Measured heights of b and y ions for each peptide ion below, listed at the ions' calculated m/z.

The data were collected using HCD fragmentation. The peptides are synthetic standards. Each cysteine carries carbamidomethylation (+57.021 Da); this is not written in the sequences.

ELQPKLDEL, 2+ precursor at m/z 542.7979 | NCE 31
132.102	31	y1
243.134	22	b2
371.193	4	b3
412.729	14	b7^2
489.255	4	y4
617.350	10	y5
714.403	100	y6
824.451	19	b7
842.462	9	y7
953.494	7	b8

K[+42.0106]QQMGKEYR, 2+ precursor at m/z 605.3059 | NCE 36
175.119	22	y1
299.171	54	b2
338.182	60	y2
392.195	9	y6^2
427.230	28	b3
456.224	1	y7^2
467.225	14	y3
520.253	2	y8^2
558.270	1	b4
595.320	9	y4
652.341	55	y5
783.382	60	y6
872.429	2	b7
911.440	100	y7
1039.499	29	y8

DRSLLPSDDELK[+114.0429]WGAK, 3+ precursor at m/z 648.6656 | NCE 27
147.113	9	y1
218.150	5	y2
275.171	15	y3
341.698	4	b6^2
352.198	3	y5^2
408.740	7	y6^2
461.251	31	y4
472.251	16	b4
473.261	5	y7^2
500.241	1	b9^2
530.775	6	y8^2
564.762	3	b10^2
585.336	100	b5
588.288	3	y9^2
680.331	31	y11^2
703.389	32	y5
736.873	2	y12^2
742.373	5	b12^2
769.420	7	b7
816.473	18	y6
835.413	2	b13^2
863.923	2	b14^2
884.447	10	b8
945.515	8	y7
999.474	13	b9
1060.542	7	y8
1128.517	17	b10
1175.569	6	y9
1241.601	7	b11
1262.601	7	y10
1359.654	3	y11

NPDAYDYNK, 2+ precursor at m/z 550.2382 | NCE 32
147.113	34	y1
212.103	29	b2
261.156	48	y2
327.130	9	b3
351.658	3	y5^2
398.167	12	b4
424.219	66	y3
493.217	94	y8^2
539.246	100	y4
561.230	1	b5
676.257	5	b6
702.309	57	y5
773.346	72	y6
839.321	6	b7
888.373	78	y7
985.426	10	y8

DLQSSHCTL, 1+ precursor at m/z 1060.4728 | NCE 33
229.118	17	b2
357.177	30	b3
393.180	30	y3
444.209	11	b4
530.239	100	y4
531.241	9	b5
617.271	35	y5
668.300	72	b6
704.303	38	y6
828.331	70	b7
832.362	9	y7
929.378	30	b8
945.446	15	y8

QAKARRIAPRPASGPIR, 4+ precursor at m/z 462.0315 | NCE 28
175.119	46	y1
193.132	7	y3^2
349.203	20	y7^2
356.222	17	b6^2
383.576	44	b10^3
385.256	10	y3
412.764	5	b7^2
430.930	12	y12^3
439.606	2	b12^3
442.277	20	y4
468.616	12	b13^3
475.780	5	y9^2
487.623	49	b14^3
511.299	20	y10^2
519.974	22	b15^3
529.309	32	y5
549.341	37	y15^3
555.336	5	b5
557.669	100	b16^3
567.841	37	y11^2
573.020	15	y16^3
574.860	12	b10^2
600.346	5	y6
697.399	22	y7

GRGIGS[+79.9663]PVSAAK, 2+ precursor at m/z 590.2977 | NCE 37
147.113	100	y1
214.130	13	b2
218.150	91	y2
289.187	36	y3
376.219	72	y4
384.235	12	b4
441.257	14	b5
572.340	38	y6
804.376	9	b8

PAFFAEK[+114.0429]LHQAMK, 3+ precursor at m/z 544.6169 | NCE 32
147.113	49	y1
169.097	100	b2
278.153	21	y2
307.658	8	y5^2
316.166	35	b3
349.190	23	y3
463.234	11	b4
477.249	24	y4
485.269	23	y7^2
534.271	8	b5
549.790	11	y8^2
585.308	50	y9^2
614.308	63	y5
658.843	77	y10^2
727.392	34	y6
732.377	65	y11^2
767.895	50	y12^2
969.530	32	y7
1098.572	23	y8
1169.609	44	y9
1316.678	11	y10

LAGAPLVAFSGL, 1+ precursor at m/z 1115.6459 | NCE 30
185.128	7	b2
189.123	6	y2
242.150	24	b3
276.155	16	y3
313.187	40	b4
410.240	58	b5
423.224	16	y4
494.261	13	y5
523.324	69	b6
593.329	9	y6
622.392	100	b7
693.429	47	b8
803.466	87	y8
840.498	14	b9